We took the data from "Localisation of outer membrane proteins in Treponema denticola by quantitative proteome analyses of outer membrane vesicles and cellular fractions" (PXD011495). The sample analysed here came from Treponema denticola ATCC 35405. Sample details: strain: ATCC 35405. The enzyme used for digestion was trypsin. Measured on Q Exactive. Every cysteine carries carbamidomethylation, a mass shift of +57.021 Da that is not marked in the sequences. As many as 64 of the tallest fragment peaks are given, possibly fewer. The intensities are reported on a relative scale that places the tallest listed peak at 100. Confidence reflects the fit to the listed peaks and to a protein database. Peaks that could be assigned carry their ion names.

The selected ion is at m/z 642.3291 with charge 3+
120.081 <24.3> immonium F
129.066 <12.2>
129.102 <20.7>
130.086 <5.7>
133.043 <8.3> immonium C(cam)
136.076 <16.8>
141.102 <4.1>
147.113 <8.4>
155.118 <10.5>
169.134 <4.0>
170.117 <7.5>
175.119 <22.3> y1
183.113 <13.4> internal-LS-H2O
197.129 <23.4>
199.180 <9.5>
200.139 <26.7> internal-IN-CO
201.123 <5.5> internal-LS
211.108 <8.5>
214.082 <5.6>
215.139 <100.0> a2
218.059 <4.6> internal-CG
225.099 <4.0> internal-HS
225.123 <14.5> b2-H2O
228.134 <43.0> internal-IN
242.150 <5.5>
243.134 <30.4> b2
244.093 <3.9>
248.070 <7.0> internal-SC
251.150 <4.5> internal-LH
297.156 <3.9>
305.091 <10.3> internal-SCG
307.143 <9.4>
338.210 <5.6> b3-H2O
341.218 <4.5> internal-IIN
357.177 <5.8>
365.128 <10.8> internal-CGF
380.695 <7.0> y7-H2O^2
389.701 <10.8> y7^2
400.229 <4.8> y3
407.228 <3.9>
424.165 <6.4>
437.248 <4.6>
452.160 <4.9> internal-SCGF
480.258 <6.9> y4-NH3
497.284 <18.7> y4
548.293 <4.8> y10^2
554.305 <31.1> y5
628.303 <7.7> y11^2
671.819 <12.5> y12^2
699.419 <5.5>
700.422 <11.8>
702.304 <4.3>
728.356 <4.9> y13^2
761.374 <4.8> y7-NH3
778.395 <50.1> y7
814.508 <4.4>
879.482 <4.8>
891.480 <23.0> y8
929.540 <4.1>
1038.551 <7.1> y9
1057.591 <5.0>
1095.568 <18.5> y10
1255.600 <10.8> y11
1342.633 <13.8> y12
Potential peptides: {"EIINLSCGFLHSGPPQR": "confident, 99%"}
Modified residues: only the fixed ones
Elemental formula: C84H133N25O25S
Matched intensity: 73%
Cleavages seen: 12 of 16
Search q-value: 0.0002
Protein: Phosphoribosylformylglycinamidine synthase subunit PurL (purL, Q73N76)
Residues: 398-414
Protein's organism: Treponema denticola
Order not shown by the fragments: E1-I2, I3-N4, H11-S12, P15-Q16